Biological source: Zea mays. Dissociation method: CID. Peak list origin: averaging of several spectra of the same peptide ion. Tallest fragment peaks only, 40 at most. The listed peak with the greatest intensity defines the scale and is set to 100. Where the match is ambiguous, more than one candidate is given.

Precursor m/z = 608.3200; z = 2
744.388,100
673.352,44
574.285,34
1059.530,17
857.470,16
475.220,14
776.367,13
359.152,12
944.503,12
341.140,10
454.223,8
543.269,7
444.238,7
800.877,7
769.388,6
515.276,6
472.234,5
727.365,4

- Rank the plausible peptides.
  GVDSIAVVQDGR (99%)

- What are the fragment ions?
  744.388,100 y7
673.352,44 y6
574.285,34 y5
1059.530,17 y10
857.470,16 y8
475.220,14 y4
776.367,13 ?
359.152,12 b4
944.503,12 y9
341.140,10 b4-H2O
454.223,8 b5-H2O
543.269,7 b6
444.238,7 a5
800.877,7 ?
769.388,6 ?
515.276,6 a6
472.234,5 b5
727.365,4 y7-NH3

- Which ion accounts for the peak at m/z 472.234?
  The peak at m/z 472.234 belongs to b5, i.e. the first 5 residues (GVDSI), charge 1+.

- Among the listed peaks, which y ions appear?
  y4, y5, y6, y7, y8, y9 and y10.

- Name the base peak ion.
  Peak m/z 744.388 -> y7: the last 7 residues (AVVQDGR), charge 1+.

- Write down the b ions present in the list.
  b4, b5 and b6.